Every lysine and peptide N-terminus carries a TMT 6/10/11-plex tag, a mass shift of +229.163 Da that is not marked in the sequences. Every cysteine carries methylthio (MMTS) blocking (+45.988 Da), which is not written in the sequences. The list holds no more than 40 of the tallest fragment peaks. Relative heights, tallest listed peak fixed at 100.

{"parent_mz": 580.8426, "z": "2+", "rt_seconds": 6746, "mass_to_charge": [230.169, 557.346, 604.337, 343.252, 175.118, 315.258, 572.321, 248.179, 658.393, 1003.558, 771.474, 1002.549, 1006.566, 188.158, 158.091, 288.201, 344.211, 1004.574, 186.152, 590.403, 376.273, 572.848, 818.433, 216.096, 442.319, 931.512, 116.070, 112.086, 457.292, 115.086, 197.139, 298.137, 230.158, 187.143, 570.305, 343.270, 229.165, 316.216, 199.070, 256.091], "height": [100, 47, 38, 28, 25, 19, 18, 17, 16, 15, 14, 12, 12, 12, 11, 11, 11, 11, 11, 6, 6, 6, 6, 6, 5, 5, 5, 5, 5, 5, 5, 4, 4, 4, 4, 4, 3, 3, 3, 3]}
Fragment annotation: 112.086: imm(R-NH3) | 158.091: y1-NH3+ | 175.118: y1+ | 216.096: SQ internal | 230.169: cleaved tag | 315.258: a1+ | 343.252: b1+ | 442.319: b2+ | 557.346: b3+ | 604.337: y5+ | 658.393: b4+ | 771.474: b5+ | 818.433: y7+
Plausible peptides:
1) LVDTLSQR, probability 99%
Formula: C47[13C]4H90N13[15N]O16
Error: -4.9 ppm
Explained intensity: 61%
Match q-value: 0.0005
Neutral mass: 1159.671 Da
Order not fixed by the main ion series: S6-Q7

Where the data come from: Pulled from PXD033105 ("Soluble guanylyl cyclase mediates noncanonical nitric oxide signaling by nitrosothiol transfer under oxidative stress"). Organisms in this study: Mus musculus and Rattus norvegicus. Protease for the digest: trypsin. The mass spectrometer was Q Exactive HF.